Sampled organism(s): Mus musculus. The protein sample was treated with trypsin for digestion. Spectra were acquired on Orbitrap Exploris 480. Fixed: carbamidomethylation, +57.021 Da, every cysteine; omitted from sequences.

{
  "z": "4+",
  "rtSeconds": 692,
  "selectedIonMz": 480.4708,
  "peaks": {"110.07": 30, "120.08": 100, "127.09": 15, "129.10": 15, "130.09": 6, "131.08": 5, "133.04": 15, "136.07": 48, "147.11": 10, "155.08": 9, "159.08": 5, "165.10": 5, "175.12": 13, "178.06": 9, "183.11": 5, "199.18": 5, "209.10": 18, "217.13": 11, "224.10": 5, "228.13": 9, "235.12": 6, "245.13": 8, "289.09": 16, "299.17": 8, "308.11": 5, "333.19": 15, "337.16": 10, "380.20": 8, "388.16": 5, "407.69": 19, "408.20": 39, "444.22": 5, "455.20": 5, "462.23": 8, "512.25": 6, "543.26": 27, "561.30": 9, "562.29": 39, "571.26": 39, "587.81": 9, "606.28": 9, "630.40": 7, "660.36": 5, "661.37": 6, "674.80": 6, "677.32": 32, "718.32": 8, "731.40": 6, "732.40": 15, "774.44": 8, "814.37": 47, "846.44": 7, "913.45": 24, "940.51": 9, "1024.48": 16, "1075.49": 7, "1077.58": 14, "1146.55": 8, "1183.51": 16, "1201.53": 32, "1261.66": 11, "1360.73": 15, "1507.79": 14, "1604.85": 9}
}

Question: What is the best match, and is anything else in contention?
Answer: AHAGAYFCQVHDTQGTR - 0.99

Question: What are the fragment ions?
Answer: 110.07: H immonium | 120.08: F immonium | 131.08: int. GT-CO | 133.04: C(cam) immonium | 136.07: Y immonium | 159.08: int. GT | 175.12: y1 | 209.10: b2 | 228.13: int. QV | 289.09: int. CQ | 308.11: int. FC | 333.19: y3 | 337.16: b4 | 380.20: a5 | 388.16: int. CQV | 407.69: y7^2 | 408.20: b5 | 444.22: y4-NH3 | 512.25: y9-H2O^2 | 543.26: a6 | 562.29: y5 | 571.26: b6 | 674.80: y11^2 | 677.32: y6 | 718.32: b7 | 814.37: y7 | 913.45: y8 | 1024.48: y9-NH3 | 1183.51: y10-H2O | 1201.53: y10
Likely also present: GPSAPFVSPHSSTRPPPAK (4+, m/z 480.00): 147.11: y1 | 155.08: b2 | 940.51: y9 | 1261.66: y12 | 1360.73: y13 | 1507.79: y14 | 1604.85: y15